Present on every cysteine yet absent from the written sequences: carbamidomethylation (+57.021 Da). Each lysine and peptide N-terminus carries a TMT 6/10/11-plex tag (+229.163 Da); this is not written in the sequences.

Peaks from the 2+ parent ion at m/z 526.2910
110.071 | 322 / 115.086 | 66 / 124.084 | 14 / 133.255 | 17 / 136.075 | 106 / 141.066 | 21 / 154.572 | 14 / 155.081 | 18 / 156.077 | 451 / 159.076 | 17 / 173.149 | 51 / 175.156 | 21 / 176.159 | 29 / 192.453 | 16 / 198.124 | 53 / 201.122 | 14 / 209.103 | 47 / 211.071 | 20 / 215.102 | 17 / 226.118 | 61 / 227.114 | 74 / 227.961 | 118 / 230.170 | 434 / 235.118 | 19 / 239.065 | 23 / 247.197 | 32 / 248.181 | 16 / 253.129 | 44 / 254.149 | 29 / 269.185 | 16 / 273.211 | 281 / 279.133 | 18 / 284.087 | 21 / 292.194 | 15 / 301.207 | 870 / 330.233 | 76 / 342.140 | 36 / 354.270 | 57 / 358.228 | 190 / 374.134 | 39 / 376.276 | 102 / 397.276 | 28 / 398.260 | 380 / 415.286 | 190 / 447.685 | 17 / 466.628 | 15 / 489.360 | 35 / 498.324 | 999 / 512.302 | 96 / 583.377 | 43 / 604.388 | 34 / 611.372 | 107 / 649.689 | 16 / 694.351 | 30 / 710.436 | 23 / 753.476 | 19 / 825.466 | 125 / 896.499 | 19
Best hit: QPGVVDAH, probability 99%
PTMs: only the fixed ones; Formula: C43[13C]4H75N12[15N]O14; Specificity: one end was not made by the enzyme
Fragment assignments:
110.071 | 322 = immonium H / 115.086 | 66 = ? / 124.084 | 14 = ? / 133.255 | 17 = ? / 136.075 | 106 = ? / 141.066 | 21 = ? / 154.572 | 14 = ? / 155.081 | 18 = ? / 156.077 | 451 = y1 / 159.076 | 17 = ? / 173.149 | 51 = ? / 175.156 | 21 = ? / 176.159 | 29 = ? / 192.453 | 16 = ? / 198.124 | 53 = ? / 201.122 | 14 = ? / 209.103 | 47 = y2-H2O / 211.071 | 20 = ? / 215.102 | 17 = ? / 226.118 | 61 = ? / 227.114 | 74 = y2 / 227.961 | 118 = ? / 230.170 | 434 = whole tag / 235.118 | 19 = ? / 239.065 | 23 = ? / 247.197 | 32 = ? / 248.181 | 16 = ? / 253.129 | 44 = ? / 254.149 | 29 = internal-PGV / 269.185 | 16 = ? / 273.211 | 281 = ? / 279.133 | 18 = ? / 284.087 | 21 = ? / 292.194 | 15 = ? / 301.207 | 870 = ? / 330.233 | 76 = a1 / 342.140 | 36 = y3 / 354.270 | 57 = ? / 358.228 | 190 = b1 / 374.134 | 39 = ? / 376.276 | 102 = ? / 397.276 | 28 = ? / 398.260 | 380 = ? / 415.286 | 190 = ? / 447.685 | 17 = ? / 466.628 | 15 = ? / 489.360 | 35 = ? / 498.324 | 999 = ? / 512.302 | 96 = b3 / 583.377 | 43 = a4 / 604.388 | 34 = ? / 611.372 | 107 = b4 / 649.689 | 16 = ? / 694.351 | 30 = y7 / 710.436 | 23 = b5 / 753.476 | 19 = ? / 825.466 | 125 = b6 / 896.499 | 19 = b7

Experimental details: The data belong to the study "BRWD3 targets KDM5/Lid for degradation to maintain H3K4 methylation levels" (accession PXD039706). Derived from Drosophila melanogaster. The proteins had been digested by trypsin. Measured on Orbitrap Fusion (HCD).